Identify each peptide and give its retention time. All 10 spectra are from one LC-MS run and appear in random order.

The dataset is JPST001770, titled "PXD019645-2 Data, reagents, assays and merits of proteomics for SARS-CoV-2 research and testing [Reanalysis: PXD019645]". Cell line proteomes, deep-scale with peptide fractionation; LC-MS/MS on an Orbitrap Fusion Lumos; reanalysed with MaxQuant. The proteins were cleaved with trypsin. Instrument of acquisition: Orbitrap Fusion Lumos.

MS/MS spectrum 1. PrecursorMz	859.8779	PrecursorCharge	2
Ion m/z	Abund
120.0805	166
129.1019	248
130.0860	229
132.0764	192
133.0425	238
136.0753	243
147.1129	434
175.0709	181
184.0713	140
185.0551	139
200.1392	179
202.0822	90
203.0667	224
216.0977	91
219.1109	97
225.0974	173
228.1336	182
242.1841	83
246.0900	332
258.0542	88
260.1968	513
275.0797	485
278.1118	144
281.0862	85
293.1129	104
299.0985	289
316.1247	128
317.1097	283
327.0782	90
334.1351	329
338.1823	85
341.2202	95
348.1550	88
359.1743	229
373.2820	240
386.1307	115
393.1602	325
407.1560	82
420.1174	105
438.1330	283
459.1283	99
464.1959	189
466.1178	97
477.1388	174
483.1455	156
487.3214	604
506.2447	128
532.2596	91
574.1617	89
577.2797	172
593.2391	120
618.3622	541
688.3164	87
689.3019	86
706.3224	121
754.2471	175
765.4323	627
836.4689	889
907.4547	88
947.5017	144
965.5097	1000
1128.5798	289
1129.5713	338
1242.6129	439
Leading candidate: DSNC(+57.02)NYEAFMNIIK (99%)
Annotation:
ion	m/z
y1	147.1129
y2	260.1968
y3	373.2820
y4	487.3214
y5	618.3622
y6	765.4323
y7	836.4689
y8	965.5097
y9	1128.5798
y10	1242.6129
b2	203.0667
b3	317.1097
b4	477.1388
b6	754.2471
y1-18	129.1019
y1-17	130.0860
y2-18	242.1841
y8-18	947.5017
b2-18	185.0551
b3-18	299.0985
b4-18	459.1283
b5-17	574.1617
a2	175.0709
int SN-18	184.0713
int NI-28	200.1392
int SN	202.0822
int AF	219.1109
int NI	228.1336
int MN	246.0900
int NC(+57.02)	275.0797
int NY	278.1118
int YE	293.1129
int NII	341.2202
int EAF	348.1550
int MNI	359.1743
int FMN	393.1602
int NYE	407.1560
int AFMN	464.1959
int FMNI	506.2447
imm. F	120.0805
imm. C(cam)	133.0425
imm. Y	136.0753
RT (min): 15.1

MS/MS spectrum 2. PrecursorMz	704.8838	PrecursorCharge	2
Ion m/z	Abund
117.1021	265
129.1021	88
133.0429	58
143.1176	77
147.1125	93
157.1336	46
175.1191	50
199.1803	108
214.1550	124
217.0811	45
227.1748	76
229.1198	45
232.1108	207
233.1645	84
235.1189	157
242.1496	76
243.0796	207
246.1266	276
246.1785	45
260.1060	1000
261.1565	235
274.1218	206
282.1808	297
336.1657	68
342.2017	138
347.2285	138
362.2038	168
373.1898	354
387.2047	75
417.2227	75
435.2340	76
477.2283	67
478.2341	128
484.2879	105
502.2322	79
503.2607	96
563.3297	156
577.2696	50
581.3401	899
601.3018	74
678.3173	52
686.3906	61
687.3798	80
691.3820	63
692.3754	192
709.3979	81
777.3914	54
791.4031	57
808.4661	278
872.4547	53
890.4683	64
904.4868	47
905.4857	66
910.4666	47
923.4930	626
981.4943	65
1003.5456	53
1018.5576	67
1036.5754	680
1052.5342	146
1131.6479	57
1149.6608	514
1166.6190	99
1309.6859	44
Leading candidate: VC(+57.02)LLDVQPHTVK (99%)
Annotation:
ion	m/z
y1	147.1125
y2	246.1785
y3	347.2285
y4	484.2879
y5	581.3401
y6	709.3979
y7	808.4661
y8	923.4930
y9	1036.5754
y10	1149.6608
y11	1309.6859
b2	260.1060
b3	373.1898
b5	601.3018
y1-18	129.1021
y5-18	563.3297
y6-18	691.3820
y6-17	692.3754
y8-18	905.4857
y9-18	1018.5576
y10-18	1131.6479
a2	232.1108
int LL-28	199.1803
int LL	227.1748
int LD	229.1198
int PH	235.1189
int C(+57.02)L-28	246.1266
int C(+57.02)L	274.1218
int PHT	336.1657
int LLD	342.2017
int C(+57.02)LL	387.2047
int PHTV	435.2340
int C(+57.02)LLD	502.2322
imm. C(cam)	133.0429
RT (min): 9.0

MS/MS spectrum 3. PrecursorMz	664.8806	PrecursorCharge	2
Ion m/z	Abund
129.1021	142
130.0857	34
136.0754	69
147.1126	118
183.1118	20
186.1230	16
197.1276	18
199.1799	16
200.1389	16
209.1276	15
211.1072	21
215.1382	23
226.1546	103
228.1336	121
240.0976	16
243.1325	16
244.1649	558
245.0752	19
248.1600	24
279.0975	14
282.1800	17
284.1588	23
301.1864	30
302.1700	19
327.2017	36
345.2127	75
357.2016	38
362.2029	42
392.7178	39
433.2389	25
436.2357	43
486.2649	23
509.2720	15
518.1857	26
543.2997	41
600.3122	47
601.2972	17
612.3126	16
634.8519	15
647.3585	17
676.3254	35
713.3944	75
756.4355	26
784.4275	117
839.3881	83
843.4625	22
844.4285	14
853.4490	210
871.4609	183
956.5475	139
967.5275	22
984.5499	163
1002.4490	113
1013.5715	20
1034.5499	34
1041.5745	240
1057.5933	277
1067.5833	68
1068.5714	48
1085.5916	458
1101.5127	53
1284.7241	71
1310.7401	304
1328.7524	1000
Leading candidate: RVTENLASLTPK (99%)
Annotation:
ion	m/z
y1	147.1126
y2	244.1649
y3	345.2127
b4	486.2649
b5	600.3122
b6	713.3944
b6^2+	357.2016
b7	784.4275
b7^2+	392.7178
b8	871.4609
b8^2+	436.2357
b9	984.5499
b10	1085.5916
b10^2+	543.2997
y1-18	129.1021
y1-17	130.0857
y2-18	226.1546
y3-18	327.2017
b8-18	853.4490
b9-17	967.5275
b10-18	1067.5833
b10-17	1068.5714
a7	756.4355
a8	843.4625
a9	956.5475
a10	1057.5933
precursor	1328.7524
int LT-18	197.1276
int NL-28	200.1389
int LT	215.1382
int NL	228.1336
int SLT-18	284.1588
int SLT	302.1700
RT (min): 7.6

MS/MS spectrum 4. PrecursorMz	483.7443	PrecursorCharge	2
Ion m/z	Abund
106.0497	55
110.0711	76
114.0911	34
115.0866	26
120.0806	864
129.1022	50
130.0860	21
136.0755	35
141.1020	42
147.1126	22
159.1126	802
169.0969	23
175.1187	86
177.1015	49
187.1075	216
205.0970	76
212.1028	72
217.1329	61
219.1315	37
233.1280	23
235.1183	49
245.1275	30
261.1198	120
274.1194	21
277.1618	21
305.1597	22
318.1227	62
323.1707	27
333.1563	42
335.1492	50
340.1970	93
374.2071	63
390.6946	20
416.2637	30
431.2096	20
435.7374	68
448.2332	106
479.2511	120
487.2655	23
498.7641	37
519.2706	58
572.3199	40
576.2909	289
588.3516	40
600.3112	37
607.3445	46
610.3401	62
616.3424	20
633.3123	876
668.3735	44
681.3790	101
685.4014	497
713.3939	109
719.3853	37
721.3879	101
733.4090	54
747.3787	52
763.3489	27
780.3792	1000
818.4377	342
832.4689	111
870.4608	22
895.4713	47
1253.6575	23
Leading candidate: SVFGGAIC(+57.02)R (99%)
Annotation:
ion	m/z
y1	175.1187
y2	335.1492
y3	448.2332
y4	519.2706
y5	576.2909
y6	633.3123
y7	780.3792
y7^2+	390.6946
b2	187.1075
y2-17	318.1227
y3-17	431.2096
y7-17	763.3489
b2-18	169.0969
a2	159.1126
int FG-28	177.1015
int FG	205.0970
int IC(+57.02)	274.1194
int FGGA	333.1563
imm. F	120.0806
Apparently also in the isolation window: FPNKPYLS, 2+, precursor 483.26. Ions: y1 106.0497, y2 219.1315, b2 245.1275, y4 479.2511, b4 487.2655, y5 607.3445, y6 721.3879, b6 747.3787, y7 818.4377
RT (min): 8.3

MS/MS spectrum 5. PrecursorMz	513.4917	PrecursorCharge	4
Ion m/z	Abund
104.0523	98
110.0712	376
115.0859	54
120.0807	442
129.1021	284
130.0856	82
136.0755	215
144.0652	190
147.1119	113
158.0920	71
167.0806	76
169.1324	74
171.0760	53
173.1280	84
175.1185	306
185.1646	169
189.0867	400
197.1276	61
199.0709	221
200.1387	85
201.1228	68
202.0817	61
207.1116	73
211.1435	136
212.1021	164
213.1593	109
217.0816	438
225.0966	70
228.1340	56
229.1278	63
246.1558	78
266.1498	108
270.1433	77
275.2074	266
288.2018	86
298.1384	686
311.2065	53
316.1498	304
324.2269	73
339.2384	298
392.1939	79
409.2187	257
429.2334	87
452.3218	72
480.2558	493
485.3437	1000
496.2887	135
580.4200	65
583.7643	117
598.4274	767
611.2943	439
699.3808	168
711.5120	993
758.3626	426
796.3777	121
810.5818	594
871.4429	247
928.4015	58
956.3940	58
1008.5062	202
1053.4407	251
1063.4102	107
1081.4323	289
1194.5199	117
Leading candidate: VPNSEEYHSHLFMAYAR (99%)
Annotation:
ion	m/z
y1	175.1185
y2	246.1558
y3	409.2187
y4	480.2558
y5	611.2943
y6	758.3626
y7	871.4429
y8	1008.5062
b2	197.1276
y1-17	158.0920
y2-17	229.1278
y3-17	392.1939
a2	169.1324
imm. M	104.0523
imm. H	110.0712
imm. F	120.0807
imm. Y	136.0755
RT (min): 8.8

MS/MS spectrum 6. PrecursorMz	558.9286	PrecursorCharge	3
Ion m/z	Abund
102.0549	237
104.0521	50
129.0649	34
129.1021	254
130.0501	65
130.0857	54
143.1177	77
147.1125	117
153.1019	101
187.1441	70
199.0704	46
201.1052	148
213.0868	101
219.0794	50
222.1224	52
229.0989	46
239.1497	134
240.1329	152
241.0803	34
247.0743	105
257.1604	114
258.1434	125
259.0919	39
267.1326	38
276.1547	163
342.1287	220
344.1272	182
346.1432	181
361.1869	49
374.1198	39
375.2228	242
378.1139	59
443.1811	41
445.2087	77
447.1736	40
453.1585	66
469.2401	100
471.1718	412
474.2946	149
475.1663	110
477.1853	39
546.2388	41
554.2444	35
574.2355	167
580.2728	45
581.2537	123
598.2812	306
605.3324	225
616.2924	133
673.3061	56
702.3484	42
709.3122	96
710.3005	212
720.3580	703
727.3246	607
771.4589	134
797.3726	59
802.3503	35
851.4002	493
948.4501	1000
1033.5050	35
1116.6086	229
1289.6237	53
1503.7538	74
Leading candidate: KQPDEEPMDMVVEK (99%)
Annotation:
ion	m/z
y1	147.1125
y2	276.1547
y3	375.2228
y4	474.2946
y5	605.3324
y6	720.3580
y7	851.4002
y8	948.4501
b2	257.1604
b4	469.2401
b5	598.2812
b6	727.3246
y1-18	129.1021
y1-17	130.0857
y2-18	258.1434
y6-18	702.3484
b2-18	239.1497
b2-17	240.1329
b5-18	580.2728
b5-17	581.2537
b6-18	709.3122
b6-17	710.3005
int PM-28	201.1052
int PD	213.0868
int MD-28	219.0794
int PM	229.0989
int EE-18	241.0803
int MD	247.0743
int EE	259.0919
int PDE	342.1287
int PMD	344.1272
int DMV	346.1432
int DEE	374.1198
int MDM	378.1139
int DMVV	445.2087
int PDEE	471.1718
int PMDM	475.1663
int MDMV	477.1853
int PMDMV	574.2355
int PMDMVV	673.3061
imm. E	102.0549
imm. M	104.0521
RT (min): 8.4

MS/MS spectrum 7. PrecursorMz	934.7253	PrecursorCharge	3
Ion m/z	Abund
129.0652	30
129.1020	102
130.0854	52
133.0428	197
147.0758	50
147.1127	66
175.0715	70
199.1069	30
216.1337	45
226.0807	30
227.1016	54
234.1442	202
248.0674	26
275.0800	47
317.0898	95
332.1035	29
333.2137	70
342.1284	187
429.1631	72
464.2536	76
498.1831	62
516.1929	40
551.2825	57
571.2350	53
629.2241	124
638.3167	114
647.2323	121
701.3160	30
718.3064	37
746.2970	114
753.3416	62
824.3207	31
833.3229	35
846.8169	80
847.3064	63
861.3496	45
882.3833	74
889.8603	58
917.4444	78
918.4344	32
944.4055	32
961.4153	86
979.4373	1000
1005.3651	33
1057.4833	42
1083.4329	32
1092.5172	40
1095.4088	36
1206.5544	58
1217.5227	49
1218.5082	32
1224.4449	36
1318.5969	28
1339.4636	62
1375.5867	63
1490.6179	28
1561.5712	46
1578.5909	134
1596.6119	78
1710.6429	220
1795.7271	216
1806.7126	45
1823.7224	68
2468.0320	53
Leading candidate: SSC(+57.02)NGTC(+57.02)GDREDKENIPEDSSMVSK (99%)
Annotation:
ion	m/z
y1	147.1127
y2	234.1442
y3	333.2137
y4	464.2536
y5	551.2825
y6	638.3167
y7	753.3416
y8	882.3833
y9	979.4373
y10	1092.5172
y11	1206.5544
y22	2468.0320
b2	175.0715
b10	1095.4088
b11	1224.4449
b12	1339.4636
b14	1596.6119
b15	1710.6429
b16	1823.7224
y1-18	129.1020
y1-17	130.0854
y2-18	216.1337
y9-18	961.4153
y12-17	1318.5969
b3-18	317.0898
b14-18	1578.5909
b15-18^2+	846.8169
b15-17^2+	847.3064
b16-17	1806.7126
a2	147.0758
a16	1795.7271
int PE-28	199.1069
int PE	227.1016
int SC(+57.02)	248.0674
int C(+57.02)N	275.0800
int C(+57.02)NG	332.1035
int PED	342.1284
int PEDS	429.1631
int PEDSS	516.1929
int PEDSSM	647.2323
imm. C(cam)	133.0428
RT (min): 5.5

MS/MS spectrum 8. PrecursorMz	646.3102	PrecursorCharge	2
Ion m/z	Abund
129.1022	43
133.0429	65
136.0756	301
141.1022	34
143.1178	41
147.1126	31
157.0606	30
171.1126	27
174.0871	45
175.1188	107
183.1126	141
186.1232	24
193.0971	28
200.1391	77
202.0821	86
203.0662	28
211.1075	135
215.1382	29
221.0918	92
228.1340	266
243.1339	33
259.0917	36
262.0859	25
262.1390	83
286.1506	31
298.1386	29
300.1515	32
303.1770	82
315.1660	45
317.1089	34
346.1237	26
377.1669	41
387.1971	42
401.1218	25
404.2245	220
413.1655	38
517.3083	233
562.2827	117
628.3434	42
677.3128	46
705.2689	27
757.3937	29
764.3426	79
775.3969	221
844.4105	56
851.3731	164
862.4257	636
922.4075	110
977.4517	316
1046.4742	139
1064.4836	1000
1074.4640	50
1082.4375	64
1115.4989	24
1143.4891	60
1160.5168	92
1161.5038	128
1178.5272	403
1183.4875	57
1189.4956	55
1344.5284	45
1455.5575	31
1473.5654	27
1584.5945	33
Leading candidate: INSDSEELTQR (99%)
Annotation:
ion	m/z
y1	175.1188
y2	303.1770
y3	404.2245
y4	517.3083
y6	775.3969
y7	862.4257
y8	977.4517
y9	1064.4836
y10	1178.5272
b2	228.1340
b3	315.1660
y2-17	286.1506
y3-17	387.1971
y5-18	628.3434
y7-18	844.4105
y9-18	1046.4742
y10-18	1160.5168
y10-17	1161.5038
b2-17	211.1075
b3-17	298.1386
b4-17	413.1655
a2	200.1391
int NS-28	174.0871
int NS	202.0821
int SD	203.0662
int LT	215.1382
int EL	243.1339
int EE	259.0917
int NSD	317.1089
int SEE	346.1237
RT (min): 5.4

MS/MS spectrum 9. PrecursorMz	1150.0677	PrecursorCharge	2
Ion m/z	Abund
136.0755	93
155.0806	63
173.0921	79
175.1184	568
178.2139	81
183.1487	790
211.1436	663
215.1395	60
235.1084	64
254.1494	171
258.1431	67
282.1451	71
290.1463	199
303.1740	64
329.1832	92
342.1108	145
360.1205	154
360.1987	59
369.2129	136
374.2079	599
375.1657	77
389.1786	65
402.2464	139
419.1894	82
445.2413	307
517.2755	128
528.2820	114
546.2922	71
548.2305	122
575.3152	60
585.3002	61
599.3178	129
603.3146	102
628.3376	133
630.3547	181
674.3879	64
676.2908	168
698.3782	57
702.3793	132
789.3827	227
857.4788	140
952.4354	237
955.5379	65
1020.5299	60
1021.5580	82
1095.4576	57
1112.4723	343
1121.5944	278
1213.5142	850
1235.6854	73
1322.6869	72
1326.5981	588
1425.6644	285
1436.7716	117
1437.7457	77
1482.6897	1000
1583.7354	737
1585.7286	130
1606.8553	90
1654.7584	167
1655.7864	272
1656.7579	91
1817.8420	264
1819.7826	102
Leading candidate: ATVPIYATGVLTC(+57.02)YIQEEDR (99%)
Annotation:
ion	m/z
y1	175.1184
y2	290.1463
y3	419.1894
y4	548.2305
y5	676.2908
y7	952.4354
y8	1112.4723
y9	1213.5142
y10	1326.5981
y11	1425.6644
y12	1482.6897
y13	1583.7354
y14	1654.7584
y15	1817.8420
b2	173.0921
b4	369.2129
b2-18	155.0806
b3-18	254.1494
int PI-28	183.1487
int PI	211.1436
int LT	215.1395
int YA	235.1084
int TGV	258.1431
int ATGV	329.1832
int PIY	374.2079
int PIYA	445.2413
int PIYAT	546.2922
int PIYATG	603.3146
imm. Y	136.0755
RT (min): 15.6

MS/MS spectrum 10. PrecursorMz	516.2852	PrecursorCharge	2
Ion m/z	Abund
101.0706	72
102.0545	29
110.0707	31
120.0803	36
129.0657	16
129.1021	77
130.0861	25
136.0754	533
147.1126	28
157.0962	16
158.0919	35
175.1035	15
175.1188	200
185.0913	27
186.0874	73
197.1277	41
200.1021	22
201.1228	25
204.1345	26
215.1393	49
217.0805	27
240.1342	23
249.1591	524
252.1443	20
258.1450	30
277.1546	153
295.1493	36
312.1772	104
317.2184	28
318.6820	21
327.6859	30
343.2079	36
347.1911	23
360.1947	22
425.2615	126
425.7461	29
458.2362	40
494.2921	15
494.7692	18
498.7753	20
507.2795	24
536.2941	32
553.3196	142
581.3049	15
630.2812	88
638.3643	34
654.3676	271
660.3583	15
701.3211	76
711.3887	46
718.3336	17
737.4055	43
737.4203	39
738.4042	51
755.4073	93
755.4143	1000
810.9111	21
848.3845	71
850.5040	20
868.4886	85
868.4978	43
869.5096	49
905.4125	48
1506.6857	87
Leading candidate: YLTTQLHR (99%)
Annotation:
ion	m/z
y1	175.1188
y2	312.1772
y3	425.2615
y4	553.3196
y5	654.3676
y5^2+	327.6859
y6	755.4143
y7	868.4978
b2	277.1546
y1-17	158.0919
y2-17	295.1493
y4-17	536.2941
y5-18^2+	318.6820
y6-18	737.4055
y7-18^2+	425.7461
b3-18	360.1947
a2	249.1591
precursor-18^2+	507.2795
int LT-18	197.1277
int LT	215.1393
imm. Q	101.0706
imm. H	110.0707
imm. Y	136.0754
RT (min): 5.4